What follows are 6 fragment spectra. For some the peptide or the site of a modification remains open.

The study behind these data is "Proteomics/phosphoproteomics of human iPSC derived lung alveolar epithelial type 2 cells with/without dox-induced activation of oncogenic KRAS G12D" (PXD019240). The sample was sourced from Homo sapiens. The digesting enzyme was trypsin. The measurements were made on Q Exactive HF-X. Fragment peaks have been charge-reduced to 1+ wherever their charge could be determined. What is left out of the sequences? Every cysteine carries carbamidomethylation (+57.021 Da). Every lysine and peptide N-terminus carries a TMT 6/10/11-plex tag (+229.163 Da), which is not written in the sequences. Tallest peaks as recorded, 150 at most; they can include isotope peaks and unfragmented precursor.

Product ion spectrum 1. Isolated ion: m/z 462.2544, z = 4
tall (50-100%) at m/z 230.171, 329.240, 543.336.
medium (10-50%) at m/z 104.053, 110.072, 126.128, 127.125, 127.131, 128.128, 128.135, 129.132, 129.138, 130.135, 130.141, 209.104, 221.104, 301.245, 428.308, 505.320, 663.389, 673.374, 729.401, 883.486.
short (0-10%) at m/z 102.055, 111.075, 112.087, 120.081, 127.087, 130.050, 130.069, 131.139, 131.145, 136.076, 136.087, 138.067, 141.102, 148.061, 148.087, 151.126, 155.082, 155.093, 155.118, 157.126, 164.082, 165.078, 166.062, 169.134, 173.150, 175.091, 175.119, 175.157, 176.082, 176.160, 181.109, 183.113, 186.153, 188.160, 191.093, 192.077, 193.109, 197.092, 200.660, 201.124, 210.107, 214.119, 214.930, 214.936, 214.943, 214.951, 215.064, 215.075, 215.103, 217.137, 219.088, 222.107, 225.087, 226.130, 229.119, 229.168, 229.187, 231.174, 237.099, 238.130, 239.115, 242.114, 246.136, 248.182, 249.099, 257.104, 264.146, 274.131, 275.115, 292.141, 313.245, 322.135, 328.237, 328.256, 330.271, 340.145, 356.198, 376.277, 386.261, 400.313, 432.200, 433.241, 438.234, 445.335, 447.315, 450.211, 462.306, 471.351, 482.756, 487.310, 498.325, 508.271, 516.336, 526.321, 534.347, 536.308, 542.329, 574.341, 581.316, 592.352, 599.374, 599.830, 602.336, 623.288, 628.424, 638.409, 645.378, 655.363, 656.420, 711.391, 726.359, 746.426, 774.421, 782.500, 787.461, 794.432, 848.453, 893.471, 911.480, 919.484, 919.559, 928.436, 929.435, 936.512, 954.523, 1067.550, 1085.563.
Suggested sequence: none found
Neutral mass: 1844.988 Da

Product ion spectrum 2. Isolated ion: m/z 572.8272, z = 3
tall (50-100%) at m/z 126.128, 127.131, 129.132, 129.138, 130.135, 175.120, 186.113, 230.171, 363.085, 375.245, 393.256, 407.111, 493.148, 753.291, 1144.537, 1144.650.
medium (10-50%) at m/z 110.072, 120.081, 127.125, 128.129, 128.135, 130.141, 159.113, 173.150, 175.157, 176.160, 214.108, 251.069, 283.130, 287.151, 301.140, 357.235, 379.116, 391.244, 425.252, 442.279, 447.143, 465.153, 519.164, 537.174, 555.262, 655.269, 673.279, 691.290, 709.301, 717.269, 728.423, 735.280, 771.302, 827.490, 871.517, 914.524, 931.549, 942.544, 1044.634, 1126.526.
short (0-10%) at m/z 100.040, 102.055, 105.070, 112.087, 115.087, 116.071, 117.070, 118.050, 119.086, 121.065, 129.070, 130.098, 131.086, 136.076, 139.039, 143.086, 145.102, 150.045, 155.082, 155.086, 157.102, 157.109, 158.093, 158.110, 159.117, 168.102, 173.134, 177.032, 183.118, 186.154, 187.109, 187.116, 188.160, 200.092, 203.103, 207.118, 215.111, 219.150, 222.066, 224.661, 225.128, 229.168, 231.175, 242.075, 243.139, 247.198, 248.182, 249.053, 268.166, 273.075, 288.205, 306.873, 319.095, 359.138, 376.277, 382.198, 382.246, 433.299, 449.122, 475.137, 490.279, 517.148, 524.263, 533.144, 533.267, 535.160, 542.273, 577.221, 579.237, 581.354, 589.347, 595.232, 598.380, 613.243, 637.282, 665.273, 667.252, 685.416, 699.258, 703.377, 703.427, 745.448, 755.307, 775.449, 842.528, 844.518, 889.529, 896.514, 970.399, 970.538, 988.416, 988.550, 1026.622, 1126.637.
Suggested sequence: none found
Neutral mass: 1715.460 Da

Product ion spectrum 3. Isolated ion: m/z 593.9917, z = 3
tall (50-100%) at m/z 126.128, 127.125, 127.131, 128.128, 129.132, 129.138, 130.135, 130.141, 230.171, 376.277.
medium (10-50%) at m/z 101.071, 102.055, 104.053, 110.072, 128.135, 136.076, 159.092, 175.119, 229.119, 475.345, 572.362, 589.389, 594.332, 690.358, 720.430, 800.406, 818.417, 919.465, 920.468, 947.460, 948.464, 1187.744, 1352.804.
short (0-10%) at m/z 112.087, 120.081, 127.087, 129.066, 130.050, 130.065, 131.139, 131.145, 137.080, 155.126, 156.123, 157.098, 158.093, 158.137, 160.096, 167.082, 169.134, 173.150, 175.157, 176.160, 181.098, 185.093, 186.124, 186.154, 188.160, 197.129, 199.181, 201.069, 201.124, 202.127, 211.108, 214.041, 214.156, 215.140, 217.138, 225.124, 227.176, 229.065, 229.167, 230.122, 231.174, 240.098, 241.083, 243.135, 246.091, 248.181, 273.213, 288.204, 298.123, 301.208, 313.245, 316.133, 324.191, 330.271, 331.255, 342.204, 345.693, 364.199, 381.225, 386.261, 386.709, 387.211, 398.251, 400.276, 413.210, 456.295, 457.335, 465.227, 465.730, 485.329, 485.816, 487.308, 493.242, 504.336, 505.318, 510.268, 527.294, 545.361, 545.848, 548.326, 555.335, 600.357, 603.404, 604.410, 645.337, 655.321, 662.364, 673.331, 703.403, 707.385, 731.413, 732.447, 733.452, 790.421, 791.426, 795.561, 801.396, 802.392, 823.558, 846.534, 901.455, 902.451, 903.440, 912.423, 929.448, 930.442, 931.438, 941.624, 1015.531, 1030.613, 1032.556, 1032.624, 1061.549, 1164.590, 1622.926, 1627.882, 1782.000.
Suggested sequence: unidentified
Neutral mass: 1778.953 Da

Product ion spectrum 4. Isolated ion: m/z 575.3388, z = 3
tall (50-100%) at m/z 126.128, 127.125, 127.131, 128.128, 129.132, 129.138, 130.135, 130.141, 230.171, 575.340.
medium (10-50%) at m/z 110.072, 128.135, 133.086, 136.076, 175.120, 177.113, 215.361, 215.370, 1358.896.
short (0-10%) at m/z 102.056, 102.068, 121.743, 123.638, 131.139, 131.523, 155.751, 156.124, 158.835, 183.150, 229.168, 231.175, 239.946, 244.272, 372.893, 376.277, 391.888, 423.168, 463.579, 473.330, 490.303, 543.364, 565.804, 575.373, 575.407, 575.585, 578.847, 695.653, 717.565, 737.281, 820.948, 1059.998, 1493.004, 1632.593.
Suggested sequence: not identified
Neutral mass: 1722.995 Da

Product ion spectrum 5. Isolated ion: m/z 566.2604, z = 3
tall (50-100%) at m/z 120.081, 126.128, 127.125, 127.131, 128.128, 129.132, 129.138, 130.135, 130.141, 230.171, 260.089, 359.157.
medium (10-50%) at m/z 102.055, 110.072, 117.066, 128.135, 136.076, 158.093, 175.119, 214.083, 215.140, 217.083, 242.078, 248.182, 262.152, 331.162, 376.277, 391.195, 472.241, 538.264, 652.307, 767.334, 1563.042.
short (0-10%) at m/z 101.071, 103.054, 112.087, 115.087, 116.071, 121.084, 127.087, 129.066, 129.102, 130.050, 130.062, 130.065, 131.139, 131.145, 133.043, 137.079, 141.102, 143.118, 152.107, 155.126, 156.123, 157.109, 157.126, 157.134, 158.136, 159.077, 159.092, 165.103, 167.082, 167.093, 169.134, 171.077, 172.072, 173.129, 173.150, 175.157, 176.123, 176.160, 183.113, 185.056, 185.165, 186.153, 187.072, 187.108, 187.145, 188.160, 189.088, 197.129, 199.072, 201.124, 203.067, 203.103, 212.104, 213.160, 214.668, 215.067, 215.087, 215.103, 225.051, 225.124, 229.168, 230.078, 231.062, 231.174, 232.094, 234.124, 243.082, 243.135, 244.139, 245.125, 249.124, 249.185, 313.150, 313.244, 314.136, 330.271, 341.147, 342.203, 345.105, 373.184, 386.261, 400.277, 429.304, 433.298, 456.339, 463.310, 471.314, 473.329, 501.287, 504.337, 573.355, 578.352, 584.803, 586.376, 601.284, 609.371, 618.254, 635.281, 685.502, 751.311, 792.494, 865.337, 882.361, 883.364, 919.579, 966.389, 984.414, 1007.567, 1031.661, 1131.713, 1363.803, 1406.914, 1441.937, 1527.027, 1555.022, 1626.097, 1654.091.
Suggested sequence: no confident match
Neutral mass: 1695.759 Da

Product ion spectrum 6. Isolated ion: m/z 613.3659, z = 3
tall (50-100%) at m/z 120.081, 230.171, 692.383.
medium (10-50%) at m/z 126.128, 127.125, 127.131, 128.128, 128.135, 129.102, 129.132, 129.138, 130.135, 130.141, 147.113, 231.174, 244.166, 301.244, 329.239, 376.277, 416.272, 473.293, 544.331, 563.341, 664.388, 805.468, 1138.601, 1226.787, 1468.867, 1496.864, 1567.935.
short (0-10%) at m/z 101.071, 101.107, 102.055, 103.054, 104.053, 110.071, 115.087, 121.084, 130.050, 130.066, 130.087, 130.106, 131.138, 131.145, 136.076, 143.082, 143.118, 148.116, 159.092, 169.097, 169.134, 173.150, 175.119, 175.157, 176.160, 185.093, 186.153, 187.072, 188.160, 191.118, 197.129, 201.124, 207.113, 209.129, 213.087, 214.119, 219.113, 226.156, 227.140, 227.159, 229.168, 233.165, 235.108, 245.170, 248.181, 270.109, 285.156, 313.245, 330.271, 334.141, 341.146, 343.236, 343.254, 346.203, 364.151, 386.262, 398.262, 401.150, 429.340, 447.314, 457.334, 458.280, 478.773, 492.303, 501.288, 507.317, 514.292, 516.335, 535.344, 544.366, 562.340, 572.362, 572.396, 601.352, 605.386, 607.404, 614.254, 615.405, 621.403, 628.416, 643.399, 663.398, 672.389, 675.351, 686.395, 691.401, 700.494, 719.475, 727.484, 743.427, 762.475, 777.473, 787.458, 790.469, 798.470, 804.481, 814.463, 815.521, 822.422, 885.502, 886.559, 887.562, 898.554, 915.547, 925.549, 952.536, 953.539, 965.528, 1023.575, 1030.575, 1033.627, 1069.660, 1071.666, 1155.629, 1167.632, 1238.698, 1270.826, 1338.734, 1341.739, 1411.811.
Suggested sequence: unknown
Neutral mass: 1837.076 Da